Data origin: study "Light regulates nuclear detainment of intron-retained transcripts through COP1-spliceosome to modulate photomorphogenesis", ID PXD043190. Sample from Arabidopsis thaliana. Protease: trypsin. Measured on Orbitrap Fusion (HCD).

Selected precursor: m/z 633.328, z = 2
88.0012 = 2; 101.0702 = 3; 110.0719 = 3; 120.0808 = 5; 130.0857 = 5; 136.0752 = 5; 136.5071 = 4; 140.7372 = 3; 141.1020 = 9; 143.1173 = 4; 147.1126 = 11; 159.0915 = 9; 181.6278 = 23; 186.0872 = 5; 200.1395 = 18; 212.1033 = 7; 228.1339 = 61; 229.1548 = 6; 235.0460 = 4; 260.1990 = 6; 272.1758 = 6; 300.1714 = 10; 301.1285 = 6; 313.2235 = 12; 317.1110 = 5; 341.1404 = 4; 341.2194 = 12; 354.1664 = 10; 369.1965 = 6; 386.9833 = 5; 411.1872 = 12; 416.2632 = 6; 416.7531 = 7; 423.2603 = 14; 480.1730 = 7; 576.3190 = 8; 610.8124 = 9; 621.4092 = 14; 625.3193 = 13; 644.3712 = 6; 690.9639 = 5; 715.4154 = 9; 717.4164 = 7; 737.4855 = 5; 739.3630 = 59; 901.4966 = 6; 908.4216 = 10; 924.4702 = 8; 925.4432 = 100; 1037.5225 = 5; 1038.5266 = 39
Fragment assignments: 147.11 is y1+; 260.20 is y2+; 423.26 is y3+; 625.32 is y5+; 739.36 is y6+; 925.44 is y7+; 1038.53 is y8+; 228.13 is b3+; 341.22 is b4+; 130.09 is y1-NH3+; 908.42 is y7-NH3+; 200.14 is a3+; 313.22 is a4+; 272.18 is internal LW-CO; 300.17 is internal LW; 301.13 is internal WN; 317.11 is internal NSD; 480.17 is internal NSDY; 136.08 is Imm-Y; 159.09 is Imm-W
Peptide: GGILWNSDYLK (prob. 0.99)
PTMs: none
Residues whose order the peaks leave open: G1-I3, S7-D8